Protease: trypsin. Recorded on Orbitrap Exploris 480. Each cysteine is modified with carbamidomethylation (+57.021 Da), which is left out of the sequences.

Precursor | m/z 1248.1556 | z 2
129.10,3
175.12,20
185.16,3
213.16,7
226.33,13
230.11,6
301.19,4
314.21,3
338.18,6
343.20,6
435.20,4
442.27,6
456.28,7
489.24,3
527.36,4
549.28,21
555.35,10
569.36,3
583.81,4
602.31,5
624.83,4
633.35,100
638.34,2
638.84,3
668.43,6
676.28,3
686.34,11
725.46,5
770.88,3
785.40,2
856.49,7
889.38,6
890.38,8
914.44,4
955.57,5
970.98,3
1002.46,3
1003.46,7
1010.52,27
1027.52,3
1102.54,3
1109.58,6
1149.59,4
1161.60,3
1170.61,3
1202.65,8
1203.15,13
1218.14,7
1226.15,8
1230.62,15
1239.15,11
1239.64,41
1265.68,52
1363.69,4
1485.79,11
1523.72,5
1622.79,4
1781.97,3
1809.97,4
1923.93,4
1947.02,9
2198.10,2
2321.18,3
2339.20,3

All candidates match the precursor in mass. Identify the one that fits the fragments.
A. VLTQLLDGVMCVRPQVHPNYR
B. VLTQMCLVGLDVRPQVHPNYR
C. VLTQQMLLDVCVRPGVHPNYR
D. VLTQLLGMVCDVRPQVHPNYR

Result: D, VLTQLLGMVCDVRPQVHPNYR. Tally of matched b and y ions: 21 for A, 17 for B, 12 for C and 25 for D.

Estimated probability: 0.99
Labelled peaks: 175.12 -> y1, 185.16 -> a2, 213.16 -> b2, 230.11 -> int TQ, 314.21 -> b3, 338.18 -> y2, 343.20 -> int LTQ, 435.20 -> y3-NH3, 442.27 -> b4, 456.28 -> int LTQL, 527.36 -> a5, 549.28 -> y4, 555.35 -> b5, 624.83 -> y10-NH3^2, 633.35 -> y10^2, 668.43 -> b6, 686.34 -> y5, 725.46 -> b7, 770.88 -> y12^2, 785.40 -> y6, 856.49 -> b8, 914.44 -> y15^2, 955.57 -> b9, 970.98 -> y16^2, 1010.52 -> y8, 1027.52 -> y17^2, 1149.59 -> y9-NH3, 1230.62 -> b11, 1239.15 -> parent-H2O^2, 1239.64 -> parent-NH3^2, 1265.68 -> y10, 1363.69 -> y11-NH3, 1485.79 -> b13, 1523.72 -> y12-NH3, 1622.79 -> y13-NH3, 1781.97 -> a16, 1809.97 -> b16, 1923.93 -> y16-NH3, 1947.02 -> b17, 2321.18 -> b20